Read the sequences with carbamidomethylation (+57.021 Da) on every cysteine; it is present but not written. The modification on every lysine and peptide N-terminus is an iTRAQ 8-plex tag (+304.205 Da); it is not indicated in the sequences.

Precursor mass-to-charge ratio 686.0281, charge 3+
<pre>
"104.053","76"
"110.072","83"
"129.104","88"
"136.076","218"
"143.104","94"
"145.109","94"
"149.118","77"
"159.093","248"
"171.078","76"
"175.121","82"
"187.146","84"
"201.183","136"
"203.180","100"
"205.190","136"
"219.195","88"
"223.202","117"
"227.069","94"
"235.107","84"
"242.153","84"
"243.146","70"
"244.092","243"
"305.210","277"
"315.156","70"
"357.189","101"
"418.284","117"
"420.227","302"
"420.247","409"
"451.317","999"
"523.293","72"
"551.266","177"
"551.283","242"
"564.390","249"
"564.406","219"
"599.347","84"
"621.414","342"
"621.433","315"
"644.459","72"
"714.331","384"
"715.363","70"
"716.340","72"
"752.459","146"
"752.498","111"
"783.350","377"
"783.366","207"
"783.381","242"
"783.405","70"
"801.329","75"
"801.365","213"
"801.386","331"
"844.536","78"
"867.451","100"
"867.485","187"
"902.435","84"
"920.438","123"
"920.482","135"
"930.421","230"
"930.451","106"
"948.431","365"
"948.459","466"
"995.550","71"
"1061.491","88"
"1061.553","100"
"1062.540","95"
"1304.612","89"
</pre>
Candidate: DMYSFLQDMGLK
Confidence: 99%
Molecular formula: C78[13C]14H146N20[15N]2O26S2 | Calculated mass: 2055.0630 Da | Mass error: -0.3 ppm | Share of listed intensity explained: 46% | Bonds covered: 11 of 11 | Precursor neutral mass: 2055.062 Da
Peak annotations: 104.053 is imm(M); 136.076 is imm(Y); 235.107 is internal-SF; 244.092 is internal-QD; 305.210 is tag ion; 420.247 is b1; 451.317 is y1; 523.293 is a2; 551.283 is b2; 564.406 is y2; 621.433 is y3; 714.331 is b3; 752.459 is y4; 783.366 is b4-H2O; 801.365 is b4; 867.485 is y5; 930.421 is b5-H2O; 948.431 is b5; 995.550 is y6; 1304.612 is b8

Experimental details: Organism of origin: Felis catus. Protease: trypsin. For these measurements the instrument was TripleTOF 5600.